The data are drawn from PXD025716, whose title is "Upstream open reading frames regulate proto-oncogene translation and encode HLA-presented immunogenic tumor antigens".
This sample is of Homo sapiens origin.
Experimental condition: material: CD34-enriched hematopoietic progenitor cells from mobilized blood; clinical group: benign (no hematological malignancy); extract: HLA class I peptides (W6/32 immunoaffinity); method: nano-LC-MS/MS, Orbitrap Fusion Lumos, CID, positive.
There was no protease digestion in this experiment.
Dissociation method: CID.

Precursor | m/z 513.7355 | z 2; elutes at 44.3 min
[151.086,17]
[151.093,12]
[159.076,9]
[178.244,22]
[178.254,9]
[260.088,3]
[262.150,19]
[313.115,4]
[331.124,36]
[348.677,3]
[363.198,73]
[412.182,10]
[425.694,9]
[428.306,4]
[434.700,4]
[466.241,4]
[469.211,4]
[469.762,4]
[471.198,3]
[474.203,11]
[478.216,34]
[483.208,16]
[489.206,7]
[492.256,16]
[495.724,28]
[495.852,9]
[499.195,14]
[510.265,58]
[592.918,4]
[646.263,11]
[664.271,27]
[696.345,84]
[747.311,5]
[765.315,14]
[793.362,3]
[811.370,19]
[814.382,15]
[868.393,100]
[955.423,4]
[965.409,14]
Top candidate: ASGDWFTSR (confidence 0.99)
Mods: none; Molecular formula: C45H63N13O15; Explained intensity: 74%; Backbone bonds with an ion: 7 of 8; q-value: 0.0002; Measured neutral mass: 1025.456 Da
Assigned peaks:
m/z 262.150: y2 +SR
m/z 363.198: y3 +T
m/z 510.265: y4 +F
m/z 696.345: y5 +W
m/z 348.677: y5++
m/z 811.370: y6 +D
m/z 868.393: y7 +G
m/z 434.700: y7++
m/z 955.423: y8 +S
m/z 478.216: y8++
m/z 159.076: b2 +AS
m/z 331.124: b4 +GD
m/z 664.271: b6 +WF
m/z 765.315: b7 +T
m/z 492.256: y4-H2O
m/z 793.362: y6-H2O
m/z 425.694: y7-H2O++
m/z 469.211: y8-H2O++
m/z 313.115: b4-H2O
m/z 499.195: b5-H2O
m/z 646.263: b6-H2O
m/z 747.311: b7-H2O
m/z 260.088: int. SGD